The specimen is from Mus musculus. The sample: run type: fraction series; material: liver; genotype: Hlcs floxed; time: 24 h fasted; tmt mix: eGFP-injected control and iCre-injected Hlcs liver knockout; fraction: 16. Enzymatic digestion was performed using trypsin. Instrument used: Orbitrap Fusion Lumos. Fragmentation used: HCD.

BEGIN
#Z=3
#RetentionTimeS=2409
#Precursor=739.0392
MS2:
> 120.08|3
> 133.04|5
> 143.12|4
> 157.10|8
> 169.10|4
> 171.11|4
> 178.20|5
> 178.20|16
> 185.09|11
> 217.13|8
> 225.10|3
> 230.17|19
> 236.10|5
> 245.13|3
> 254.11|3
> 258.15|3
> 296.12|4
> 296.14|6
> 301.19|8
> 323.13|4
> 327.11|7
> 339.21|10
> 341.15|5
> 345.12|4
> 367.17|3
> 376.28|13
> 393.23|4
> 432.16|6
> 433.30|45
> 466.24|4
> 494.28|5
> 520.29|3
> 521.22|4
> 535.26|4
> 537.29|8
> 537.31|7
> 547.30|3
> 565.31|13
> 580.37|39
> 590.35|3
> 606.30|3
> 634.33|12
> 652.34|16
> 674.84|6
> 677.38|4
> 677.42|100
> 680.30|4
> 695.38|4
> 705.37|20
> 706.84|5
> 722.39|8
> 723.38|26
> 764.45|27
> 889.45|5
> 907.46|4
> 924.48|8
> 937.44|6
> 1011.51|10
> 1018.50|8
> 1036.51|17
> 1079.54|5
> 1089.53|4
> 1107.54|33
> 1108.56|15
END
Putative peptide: VASVAHSAPSEAPSC(+57.02)SPFGK(+229.16), probability 0.99
Elemental formula: C93[13C]4H152N25[15N]O31S; Theoretical neutral mass: 2214.0942 Da; Bonds covered: 15 of 19; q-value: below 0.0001; Order not shown by the fragments: V1-A2, V4-H6, P9-S10
Peak assignments: 376.28 y1 | 433.30 y2 | 580.37 y3 | 677.42 y4 | 339.21 y4^2+ | 764.45 y5 | 924.48 y6 | 1011.51 y7 | 1108.56 y8 | 171.11 b2 | 258.15 b3 | 565.31 b6 | 652.34 b7 | 723.38 b8 | 907.46 b10 | 1036.51 b11 | 1107.54 b12 | 547.30 b6-H2O | 634.33 b7-H2O | 705.37 b8-H2O | 889.45 b10-H2O | 1018.50 b11-H2O | 1089.53 b12-H2O | 143.12 a2 | 537.31 a6 | 695.38 a8 | 1079.54 a12 | 157.10 internal-PS-CO | 169.10 internal-AP | 185.09 internal-PS | 217.13 internal-PF-CO | 225.10 internal-HS | 245.13 internal-PF | 296.14 internal-AHS | 327.11 internal-PSC(+57.02)-H2O | 345.12 internal-PSC(+57.02) | 367.17 internal-AHSA | 432.16 internal-PSC(+57.02)S | 120.08 Imm-F | 133.04 Imm-C(cam) | 230.17 intact tag